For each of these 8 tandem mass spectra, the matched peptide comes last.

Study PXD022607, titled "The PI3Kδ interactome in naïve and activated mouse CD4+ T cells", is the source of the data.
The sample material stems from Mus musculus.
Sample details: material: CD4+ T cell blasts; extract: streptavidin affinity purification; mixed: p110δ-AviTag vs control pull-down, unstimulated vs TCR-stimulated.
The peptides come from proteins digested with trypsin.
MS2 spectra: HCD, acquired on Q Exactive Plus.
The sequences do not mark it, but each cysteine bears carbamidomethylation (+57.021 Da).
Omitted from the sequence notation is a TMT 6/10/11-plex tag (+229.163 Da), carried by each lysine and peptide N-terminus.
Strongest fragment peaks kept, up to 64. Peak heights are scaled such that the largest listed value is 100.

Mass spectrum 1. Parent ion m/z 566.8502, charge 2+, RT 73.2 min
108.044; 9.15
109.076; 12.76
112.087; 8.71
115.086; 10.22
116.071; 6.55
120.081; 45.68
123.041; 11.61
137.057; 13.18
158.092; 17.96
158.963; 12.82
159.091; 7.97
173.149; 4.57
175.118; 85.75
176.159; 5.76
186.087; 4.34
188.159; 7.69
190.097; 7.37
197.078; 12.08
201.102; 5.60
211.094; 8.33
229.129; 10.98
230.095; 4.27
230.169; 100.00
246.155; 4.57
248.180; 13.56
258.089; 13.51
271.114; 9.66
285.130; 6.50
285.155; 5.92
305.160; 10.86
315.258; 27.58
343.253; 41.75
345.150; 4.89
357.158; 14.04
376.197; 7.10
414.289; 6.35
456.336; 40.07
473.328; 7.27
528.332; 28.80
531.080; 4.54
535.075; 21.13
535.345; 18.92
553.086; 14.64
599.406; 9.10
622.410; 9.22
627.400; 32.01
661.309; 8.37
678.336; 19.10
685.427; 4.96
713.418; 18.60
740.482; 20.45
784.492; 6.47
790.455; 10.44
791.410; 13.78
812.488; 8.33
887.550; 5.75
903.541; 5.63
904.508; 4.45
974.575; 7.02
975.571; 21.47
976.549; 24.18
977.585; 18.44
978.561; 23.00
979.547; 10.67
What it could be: {"LANVLFAR": "90%"}
Protein: Dehydrogenase/reductase SDR family member 13 (Dhrs13, Q5SS80) | Location: 202-209 | Observed mass: 1131.686 Da
Peak assignments: cleaved tag (230.169), y1 (175.118), immonium F (120.081), b1 (343.253), b4 (627.400), b3 (528.332), a1 (315.258), b5 (740.482), y1-NH3 (158.092), y2-NH3 (229.129), y7 (790.455), a4 (599.406), immonium R-NH3 (112.087), y3-NH3 (376.197), b2 (414.289), internal ANV (285.155), b6 (887.550), y2 (246.155)

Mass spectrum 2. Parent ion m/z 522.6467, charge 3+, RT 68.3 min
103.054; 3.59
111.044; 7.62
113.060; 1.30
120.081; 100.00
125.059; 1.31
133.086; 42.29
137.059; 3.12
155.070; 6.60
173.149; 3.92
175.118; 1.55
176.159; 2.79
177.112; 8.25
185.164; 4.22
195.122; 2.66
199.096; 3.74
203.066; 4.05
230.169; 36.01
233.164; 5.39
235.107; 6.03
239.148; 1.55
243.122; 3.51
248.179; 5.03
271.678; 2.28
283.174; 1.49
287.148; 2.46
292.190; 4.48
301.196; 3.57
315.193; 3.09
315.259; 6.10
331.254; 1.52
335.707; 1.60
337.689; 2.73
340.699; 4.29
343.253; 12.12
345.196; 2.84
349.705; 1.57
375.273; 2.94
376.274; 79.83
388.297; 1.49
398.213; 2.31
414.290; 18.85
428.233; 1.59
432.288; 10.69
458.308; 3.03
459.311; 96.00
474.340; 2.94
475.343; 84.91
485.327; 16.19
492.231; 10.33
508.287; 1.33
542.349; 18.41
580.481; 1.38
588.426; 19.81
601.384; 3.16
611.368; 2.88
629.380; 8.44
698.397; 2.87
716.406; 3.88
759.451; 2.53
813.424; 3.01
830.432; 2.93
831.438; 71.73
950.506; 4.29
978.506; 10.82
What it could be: {"IAAGSSDFLVK": "99%"}
Protein: WD repeat and HMG-box DNA-binding protein 1 (Wdhd1, P59328) | Location: 109-119 | Observed mass: 1564.918 Da
Peak assignments: immonium F (120.081), y2 (475.343), y1 (376.274), b7 (831.438), cleaved tag (230.169), y3 (588.426), b2 (414.290), b4 (542.349), b3 (485.327), b1 (343.253), b8 (978.506), b5 (629.380), a1 (315.259), a8 (950.506), internal SD (203.066), b6 (716.406), a5 (601.384), b7-H2O (813.424), b5-H2O (611.368), b6-H2O (698.397)

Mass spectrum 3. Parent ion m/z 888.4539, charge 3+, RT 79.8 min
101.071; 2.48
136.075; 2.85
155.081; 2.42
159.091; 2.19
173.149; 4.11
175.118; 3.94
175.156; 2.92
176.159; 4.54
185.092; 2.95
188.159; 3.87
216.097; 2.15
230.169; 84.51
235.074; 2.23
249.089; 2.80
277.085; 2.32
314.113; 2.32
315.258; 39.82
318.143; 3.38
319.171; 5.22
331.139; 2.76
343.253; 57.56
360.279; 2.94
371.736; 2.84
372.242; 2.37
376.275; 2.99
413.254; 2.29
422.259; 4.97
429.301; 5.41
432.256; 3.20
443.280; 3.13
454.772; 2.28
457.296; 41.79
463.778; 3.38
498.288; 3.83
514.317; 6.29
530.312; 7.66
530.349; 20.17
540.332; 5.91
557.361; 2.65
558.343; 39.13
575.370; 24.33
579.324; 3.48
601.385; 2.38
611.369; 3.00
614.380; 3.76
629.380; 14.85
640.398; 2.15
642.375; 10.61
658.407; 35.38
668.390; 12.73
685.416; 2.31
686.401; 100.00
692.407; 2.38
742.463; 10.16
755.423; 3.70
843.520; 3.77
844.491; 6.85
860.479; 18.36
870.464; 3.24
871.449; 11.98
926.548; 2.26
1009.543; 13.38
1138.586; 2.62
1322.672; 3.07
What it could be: {"AAASVLTTSM(+15.99)VTM(+15.99)EPGYLFLGSR": "90%"}
Protein: Cleavage and polyadenylation specificity factor subunit 1 (Cpsf1, Q9EPU4) | Location: 365-387 | Observed mass: 2662.340 Da
Peak assignments: cleaved tag (230.169), b5 (629.380), y9 (1009.543), b6 (742.463), b4 (530.312), y3 (319.171), y1 (175.118), y5 (579.324), y4 (432.256), b3 (443.280), y12-CH4SO (1322.672), b5-H2O (611.369), immonium Y (136.075), y10 (1138.586), a5 (601.385), y6 (692.407), b2 (372.242), b8-H2O (926.548)

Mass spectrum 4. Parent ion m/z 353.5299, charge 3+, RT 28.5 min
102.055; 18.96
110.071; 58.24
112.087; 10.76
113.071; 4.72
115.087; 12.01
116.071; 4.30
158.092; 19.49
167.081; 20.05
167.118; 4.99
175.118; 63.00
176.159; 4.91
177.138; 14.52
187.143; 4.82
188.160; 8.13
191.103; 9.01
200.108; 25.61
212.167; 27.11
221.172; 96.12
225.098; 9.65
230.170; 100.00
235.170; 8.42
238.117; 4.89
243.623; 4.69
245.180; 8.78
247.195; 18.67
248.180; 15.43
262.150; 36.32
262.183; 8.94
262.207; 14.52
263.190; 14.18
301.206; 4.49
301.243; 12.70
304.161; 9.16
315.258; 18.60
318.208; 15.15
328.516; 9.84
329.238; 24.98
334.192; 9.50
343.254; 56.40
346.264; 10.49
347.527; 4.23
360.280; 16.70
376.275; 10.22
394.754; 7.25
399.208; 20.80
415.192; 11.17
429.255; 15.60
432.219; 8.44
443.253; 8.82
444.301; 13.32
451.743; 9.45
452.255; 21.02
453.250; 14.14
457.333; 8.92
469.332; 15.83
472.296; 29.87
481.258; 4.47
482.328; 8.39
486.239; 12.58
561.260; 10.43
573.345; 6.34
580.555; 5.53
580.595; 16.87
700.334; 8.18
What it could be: {"LETSHSR": "99%"}
Protein: Trans-acting T-cell-specific transcription factor GATA-3 (Gata3, P23772) | Location: 195-201 | Observed mass: 1057.568 Da
Peak assignments: cleaved tag (230.170), y1 (175.118), immonium H (110.071), b1 (343.254), y2 (262.150), b2 (472.296), y3²⁺ (200.108), y3 (399.208), y1-NH3 (158.092), immonium E (102.055), a1 (315.258), a2 (444.301), y4 (486.239), immonium R-NH3 (112.087), y3-H2O²⁺ (191.103), b3 (573.345), y4²⁺ (243.623), p-H2O³⁺ (347.527)

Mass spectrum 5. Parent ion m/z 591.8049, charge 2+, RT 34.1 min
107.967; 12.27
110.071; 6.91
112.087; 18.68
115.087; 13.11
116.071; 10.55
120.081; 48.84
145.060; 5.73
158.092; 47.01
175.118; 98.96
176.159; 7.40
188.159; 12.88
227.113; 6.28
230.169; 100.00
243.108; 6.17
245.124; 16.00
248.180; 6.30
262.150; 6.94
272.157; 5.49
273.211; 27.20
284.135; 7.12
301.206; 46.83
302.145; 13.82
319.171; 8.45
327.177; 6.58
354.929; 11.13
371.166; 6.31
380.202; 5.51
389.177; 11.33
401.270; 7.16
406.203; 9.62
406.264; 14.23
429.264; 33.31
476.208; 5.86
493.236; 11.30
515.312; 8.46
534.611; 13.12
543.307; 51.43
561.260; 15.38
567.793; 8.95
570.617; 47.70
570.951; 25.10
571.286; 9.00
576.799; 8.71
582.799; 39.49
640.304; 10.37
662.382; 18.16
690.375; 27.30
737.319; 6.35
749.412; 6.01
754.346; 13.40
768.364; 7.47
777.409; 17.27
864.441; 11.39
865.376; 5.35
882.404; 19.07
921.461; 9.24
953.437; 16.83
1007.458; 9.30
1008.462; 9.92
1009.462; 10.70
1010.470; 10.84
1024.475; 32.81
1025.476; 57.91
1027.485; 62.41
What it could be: {"AQNFSSGSR": "99%"}
Protein: Death-inducer obliterator 1 (Dido1, Q8C9B9) | Location: 1684-1692 | Observed mass: 1181.595 Da
Peak assignments: cleaved tag (230.169), y1 (175.118), b3 (543.307), immonium F (120.081), y1-NH3 (158.092), b1 (301.206), p-H2O²⁺ (582.799), b2 (429.264), b4 (690.375), a1 (273.211), y8 (882.404), immonium R-NH3 (112.087), a4 (662.382), b5 (777.409), y2-NH3 (245.124), y3-NH3 (302.145), y7 (754.346), b6 (864.441), y4-NH3 (389.177), y5 (493.236), y6 (640.304), y4 (406.203), b7 (921.461), a3 (515.312), y3 (319.171), a2 (401.270), y2 (262.150), y7-NH3 (737.319), internal QN (243.108), a5 (749.412), y5-NH3 (476.208), internal SG (145.060), y8-NH3 (865.376)

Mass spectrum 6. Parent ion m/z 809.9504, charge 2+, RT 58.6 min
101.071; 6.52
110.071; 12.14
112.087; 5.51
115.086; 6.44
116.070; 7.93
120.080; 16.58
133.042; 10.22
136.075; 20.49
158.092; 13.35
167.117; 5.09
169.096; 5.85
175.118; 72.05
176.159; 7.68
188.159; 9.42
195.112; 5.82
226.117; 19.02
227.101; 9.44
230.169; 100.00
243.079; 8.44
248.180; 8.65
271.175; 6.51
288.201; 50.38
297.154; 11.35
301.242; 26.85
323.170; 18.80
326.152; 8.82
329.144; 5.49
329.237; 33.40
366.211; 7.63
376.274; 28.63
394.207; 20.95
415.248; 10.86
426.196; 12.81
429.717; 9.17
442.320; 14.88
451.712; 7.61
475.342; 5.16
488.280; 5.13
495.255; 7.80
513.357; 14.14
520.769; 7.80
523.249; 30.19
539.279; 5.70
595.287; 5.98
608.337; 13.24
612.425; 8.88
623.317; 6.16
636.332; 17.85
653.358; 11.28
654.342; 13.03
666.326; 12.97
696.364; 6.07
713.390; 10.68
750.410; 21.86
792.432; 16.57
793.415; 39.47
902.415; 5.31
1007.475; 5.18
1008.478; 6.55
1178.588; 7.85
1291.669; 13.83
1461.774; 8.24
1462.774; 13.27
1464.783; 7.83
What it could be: {"VLAVTETCLVER": "90%"}
Protein: DnaJ heat shock protein family (Hsp40) member C13 (Dnajc13, D4AFX7) | Location: 254-265 | Observed mass: 1617.886 Da
Peak assignments: cleaved tag (230.169), y1 (175.118), b1 (329.237), a1 (301.242), b2 (442.320), b3 (513.357), y1-NH3 (158.092), immonium C(cam) (133.042), b4 (612.425), y8 iso1 (1008.478), immonium R-NH3 (112.087), y8 (1007.475)

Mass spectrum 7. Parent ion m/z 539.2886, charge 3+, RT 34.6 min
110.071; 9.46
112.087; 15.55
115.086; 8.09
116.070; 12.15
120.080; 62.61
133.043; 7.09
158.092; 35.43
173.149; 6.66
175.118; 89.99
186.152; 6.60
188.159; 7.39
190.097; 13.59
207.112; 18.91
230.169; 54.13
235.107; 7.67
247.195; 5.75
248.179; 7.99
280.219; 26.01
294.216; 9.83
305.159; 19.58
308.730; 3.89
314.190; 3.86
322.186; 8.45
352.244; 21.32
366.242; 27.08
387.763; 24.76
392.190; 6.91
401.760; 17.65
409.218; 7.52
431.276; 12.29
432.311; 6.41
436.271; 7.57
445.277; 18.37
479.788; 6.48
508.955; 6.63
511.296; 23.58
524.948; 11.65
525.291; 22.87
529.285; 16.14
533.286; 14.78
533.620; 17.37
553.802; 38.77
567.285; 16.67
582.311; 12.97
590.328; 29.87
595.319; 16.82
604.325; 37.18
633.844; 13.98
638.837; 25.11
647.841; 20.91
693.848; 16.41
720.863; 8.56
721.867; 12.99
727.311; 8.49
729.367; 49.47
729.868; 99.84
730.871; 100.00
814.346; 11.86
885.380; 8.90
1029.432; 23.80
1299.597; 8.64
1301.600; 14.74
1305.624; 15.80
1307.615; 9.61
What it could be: {"KGSASCGTSFR": "99%"}
Protein: Wings apart-like protein homolog (Wapl, Q65Z40) | Location: 347-357 | Observed mass: 1614.844 Da
Peak assignments: y1 (175.118), immonium F (120.080), cleaved tag (230.169), b7²⁺ (553.802), b8²⁺ (604.325), y1-NH3 (158.092), b3²⁺ (366.242), b9-H2O²⁺ (638.837), y10 (1029.432), b6²⁺ (525.291), b9²⁺ (647.841), y2-NH3 (305.159), internal SF-CO (207.112), b5²⁺ (445.277), b4²⁺ (401.760), p-H2O³⁺ iso1 (533.620), b8-H2O²⁺ (595.319), y5 (567.285), immonium R-NH3 (112.087), p-H2O³⁺ (533.286), y7 (814.346), b1²⁺ (294.216), y8 (885.380), y6 (727.311), y2 (322.186), internal SF (235.107), b5-H2O²⁺ (436.271), y3 (409.218), immonium C(cam) (133.043), y3-NH3 (392.190)

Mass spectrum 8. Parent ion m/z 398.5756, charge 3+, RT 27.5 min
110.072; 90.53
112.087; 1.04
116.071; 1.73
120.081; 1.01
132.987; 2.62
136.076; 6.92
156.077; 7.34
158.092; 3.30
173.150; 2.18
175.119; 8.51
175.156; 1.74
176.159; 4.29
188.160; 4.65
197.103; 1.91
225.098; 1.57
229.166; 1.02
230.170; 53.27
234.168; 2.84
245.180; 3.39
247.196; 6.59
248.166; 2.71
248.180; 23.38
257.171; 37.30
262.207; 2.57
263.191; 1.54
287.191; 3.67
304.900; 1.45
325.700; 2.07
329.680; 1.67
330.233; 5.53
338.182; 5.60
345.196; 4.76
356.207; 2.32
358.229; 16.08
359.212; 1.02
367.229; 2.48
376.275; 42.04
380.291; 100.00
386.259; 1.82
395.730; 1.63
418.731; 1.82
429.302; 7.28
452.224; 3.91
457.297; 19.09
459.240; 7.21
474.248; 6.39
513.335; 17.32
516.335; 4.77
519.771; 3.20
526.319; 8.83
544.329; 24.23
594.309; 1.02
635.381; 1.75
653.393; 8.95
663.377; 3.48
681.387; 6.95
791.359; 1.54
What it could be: {"GAVSHHK": "99%"}
Protein: Elongin-A (Eloa, Q8CB77) | Location: 232-238 | Observed mass: 1192.705 Da
Peak assignments: immonium H (110.072), cleaved tag (230.170), y1 (376.275), y2²⁺ (257.171), b4 (544.329), b3 (457.297), y2 (513.335), b2 (358.229), a5 (653.393), b4-H2O (526.319), a3 (429.302), b5 (681.387), a2 (330.233), a4 (516.335), b1 (287.191), b5-H2O (663.377), y3²⁺ (325.700), internal SH-CO (197.103), internal SH (225.098)